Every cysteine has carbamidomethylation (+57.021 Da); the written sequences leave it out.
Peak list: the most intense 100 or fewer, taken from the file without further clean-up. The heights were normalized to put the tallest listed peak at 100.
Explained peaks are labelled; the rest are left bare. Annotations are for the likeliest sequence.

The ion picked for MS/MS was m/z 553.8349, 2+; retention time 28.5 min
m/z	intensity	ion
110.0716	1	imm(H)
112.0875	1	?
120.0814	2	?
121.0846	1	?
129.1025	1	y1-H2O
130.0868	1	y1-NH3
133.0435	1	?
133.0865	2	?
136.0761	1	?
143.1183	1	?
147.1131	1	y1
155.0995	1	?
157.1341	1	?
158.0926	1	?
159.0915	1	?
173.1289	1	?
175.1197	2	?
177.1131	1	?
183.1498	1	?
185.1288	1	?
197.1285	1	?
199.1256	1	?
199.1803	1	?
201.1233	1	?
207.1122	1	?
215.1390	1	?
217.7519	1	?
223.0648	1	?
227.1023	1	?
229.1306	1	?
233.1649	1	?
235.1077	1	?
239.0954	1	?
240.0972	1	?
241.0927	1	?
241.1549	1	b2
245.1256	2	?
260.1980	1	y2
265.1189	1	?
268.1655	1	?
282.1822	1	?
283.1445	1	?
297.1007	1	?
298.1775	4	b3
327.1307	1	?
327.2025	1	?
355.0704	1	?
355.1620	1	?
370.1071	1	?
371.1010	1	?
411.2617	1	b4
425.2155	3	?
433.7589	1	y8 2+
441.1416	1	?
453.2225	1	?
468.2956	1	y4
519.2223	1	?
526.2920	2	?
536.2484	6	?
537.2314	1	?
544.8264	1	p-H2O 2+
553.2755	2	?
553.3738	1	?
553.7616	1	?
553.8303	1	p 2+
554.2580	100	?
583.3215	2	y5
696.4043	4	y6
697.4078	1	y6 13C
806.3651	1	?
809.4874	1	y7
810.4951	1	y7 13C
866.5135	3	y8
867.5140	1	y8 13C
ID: [Formyl]-VLGLLDAHLK
How sure: highly likely
Molecular formula: C51H87N13O14; Calculated monoisotopic mass: 1105.6495 Da; Error: +5.1 ppm; Share of listed intensity explained: 14%; Backbone bonds with an ion: 7 of 9; Order not fixed by the main ion series: V1-L2, A7-H8

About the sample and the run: The sample comes from Sus scrofa domesticus. Recorded for this sample: strain: IPEC-J2; material: cells; genotype: overexpression of Flag-BIRC6-236aa; treatment: TGEV infection; dose: 1 MOI; time: 12 h after infection; extract: anti-Flag immunoprecipitate. Digestion: trypsin. The measurements used Orbitrap Fusion Lumos as the mass spectrometer and HCD for fragmentation.